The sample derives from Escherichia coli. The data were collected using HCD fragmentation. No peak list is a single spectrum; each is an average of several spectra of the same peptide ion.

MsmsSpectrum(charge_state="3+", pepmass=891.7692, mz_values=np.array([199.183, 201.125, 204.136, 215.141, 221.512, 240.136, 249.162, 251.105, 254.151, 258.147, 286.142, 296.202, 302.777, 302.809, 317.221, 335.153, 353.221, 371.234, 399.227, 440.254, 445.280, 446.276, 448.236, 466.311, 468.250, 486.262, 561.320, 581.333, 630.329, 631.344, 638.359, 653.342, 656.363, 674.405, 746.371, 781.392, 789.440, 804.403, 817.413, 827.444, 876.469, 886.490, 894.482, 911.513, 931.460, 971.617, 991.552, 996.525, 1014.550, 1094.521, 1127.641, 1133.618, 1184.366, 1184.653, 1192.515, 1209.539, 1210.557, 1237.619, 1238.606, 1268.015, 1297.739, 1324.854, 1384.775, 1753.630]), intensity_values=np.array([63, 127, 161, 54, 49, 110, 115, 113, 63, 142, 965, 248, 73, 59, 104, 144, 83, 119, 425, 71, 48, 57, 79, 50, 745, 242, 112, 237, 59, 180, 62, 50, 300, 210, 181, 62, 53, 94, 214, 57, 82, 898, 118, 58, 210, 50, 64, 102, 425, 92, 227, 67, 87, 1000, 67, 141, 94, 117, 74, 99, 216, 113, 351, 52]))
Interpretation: YLGTAFQ[+0.9840]LIDDLLDYNADGEQLGK (low) or YLGTAFQLIDDLLDYN[+0.9840]ADGEQLGK (very low)
Protein: Octaprenyl diphosphate synthase (ispB, P0AD57); Species: Escherichia coli
Fragment annotation, assuming the first:
  204.136 y2
  249.162 a2
  317.221 y3
  445.280 y4
  631.344 y6
  653.342 b6
  746.371 y7
  817.413 y8
  931.460 y9
  1094.521 y10
  1192.515 y11-NH3
  1209.539 y11
  1210.557 y11 isotope
  1238.606 b11